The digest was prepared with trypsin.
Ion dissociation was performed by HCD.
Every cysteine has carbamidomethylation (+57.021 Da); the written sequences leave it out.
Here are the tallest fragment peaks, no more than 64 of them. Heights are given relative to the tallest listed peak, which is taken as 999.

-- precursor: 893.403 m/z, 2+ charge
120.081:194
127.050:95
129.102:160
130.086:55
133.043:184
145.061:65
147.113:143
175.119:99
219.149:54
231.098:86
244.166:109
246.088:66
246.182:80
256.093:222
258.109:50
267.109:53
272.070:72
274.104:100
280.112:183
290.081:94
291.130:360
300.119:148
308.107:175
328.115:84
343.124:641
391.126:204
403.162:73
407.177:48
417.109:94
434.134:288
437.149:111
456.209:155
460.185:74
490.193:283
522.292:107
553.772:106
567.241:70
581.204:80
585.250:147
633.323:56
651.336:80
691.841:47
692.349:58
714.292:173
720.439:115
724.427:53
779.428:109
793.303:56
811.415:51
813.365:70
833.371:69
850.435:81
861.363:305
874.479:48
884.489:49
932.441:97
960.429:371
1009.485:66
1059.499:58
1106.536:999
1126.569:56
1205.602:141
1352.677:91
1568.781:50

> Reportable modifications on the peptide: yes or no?
Yes, the peptide bears carbamylation on the N-terminus.

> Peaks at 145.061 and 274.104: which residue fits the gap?
gap=129.043; residue=glutamate (E); residue mass=129.043

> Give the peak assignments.
147.113 is y1 +K, 246.182 is y2 +V, 522.292 is y4 +EF, 651.336 is y5 +E, 779.428 is y6 +K, 1009.485 is y8 +DD, 1106.536 is y9 +P, 553.772 is y9++, 1205.602 is y10 +V, 1352.677 is y11 +F, 145.061 is b1 +[Carbamyl]-T, 274.104 is b2 +E, 434.134 is b3 +C, 581.204 is b4 +F, 129.102 is y1-H2O, 130.086 is y1-NH3, 633.323 is y5-H2O, 256.093 is b2-H2O, 328.115 is internal PDD, 407.177 is internal CFV, 437.149 is internal ECF, 456.209 is internal PDDK, 585.250 is internal PDDKE, 714.292 is internal PDDKEE, 120.081 is imm(F), 133.043 is imm(C(cam))

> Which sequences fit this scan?
1. [Carbamyl]-TECFVPDDKEEFVK, 0.99

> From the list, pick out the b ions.
b1, b2, b3 and b4.

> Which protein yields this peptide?
Myosin-6 (MYH6, P13533), residues 35 to 48.

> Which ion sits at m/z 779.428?
That peak, m/z 779.428, is y6: the last 6 residues (KEEFVK), charge 1+.

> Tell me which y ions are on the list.
y1, y2, y4, y5, y6, y8, y9, y10 and y11.